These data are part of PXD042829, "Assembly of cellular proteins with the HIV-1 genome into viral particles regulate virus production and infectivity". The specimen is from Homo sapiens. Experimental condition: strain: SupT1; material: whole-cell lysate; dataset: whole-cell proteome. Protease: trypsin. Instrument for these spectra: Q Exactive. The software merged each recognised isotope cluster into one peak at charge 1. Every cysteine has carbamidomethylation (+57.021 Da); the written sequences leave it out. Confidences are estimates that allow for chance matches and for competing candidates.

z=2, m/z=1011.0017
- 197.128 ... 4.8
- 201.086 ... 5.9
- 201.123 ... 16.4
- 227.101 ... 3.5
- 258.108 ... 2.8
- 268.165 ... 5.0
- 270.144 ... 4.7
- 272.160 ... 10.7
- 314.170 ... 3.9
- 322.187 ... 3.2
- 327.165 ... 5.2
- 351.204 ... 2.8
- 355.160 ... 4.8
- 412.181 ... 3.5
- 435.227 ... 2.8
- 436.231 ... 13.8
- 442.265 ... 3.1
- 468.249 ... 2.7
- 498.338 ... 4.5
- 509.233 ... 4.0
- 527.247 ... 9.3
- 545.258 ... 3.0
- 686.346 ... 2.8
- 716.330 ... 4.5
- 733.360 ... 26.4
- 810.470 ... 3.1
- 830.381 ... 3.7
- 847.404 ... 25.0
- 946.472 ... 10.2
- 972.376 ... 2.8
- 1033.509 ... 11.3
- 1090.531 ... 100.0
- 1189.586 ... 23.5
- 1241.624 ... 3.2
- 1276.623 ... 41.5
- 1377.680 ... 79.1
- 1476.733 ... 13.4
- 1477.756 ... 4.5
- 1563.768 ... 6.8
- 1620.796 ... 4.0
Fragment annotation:
- 322.187: y2
- 436.231: y3
- 733.360: y6
- 847.404: y7
- 946.472: y8
- 1033.509: y9
- 1090.531: y10
- 1189.586: y11
- 1276.623: y12
- 1377.680: y13
- 1476.733: y14
- 1563.768: y15
- 1620.796: y16
- 201.123: b2
- 272.160: b3
- 545.258: b6
- 716.330: y6-NH3
- 830.381: y7-NH3
- 527.247: b6-H2O
- 201.086: int. AE
- 258.108: int. AEG
- 314.170: int. LAE
- 412.181: int. NPAE
Best hit: SLAEGSVTSVGSVNPAENFR
Confidence in the match: 99%
Calculated mass: 2019.9861 Da | Precursor mass error: +1.3 ppm | Matched intensity: 87% | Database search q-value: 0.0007 | Protein's organism: Homo sapiens | Observed mass: 2019.989 Da | Cleavage: one end was not made by the enzyme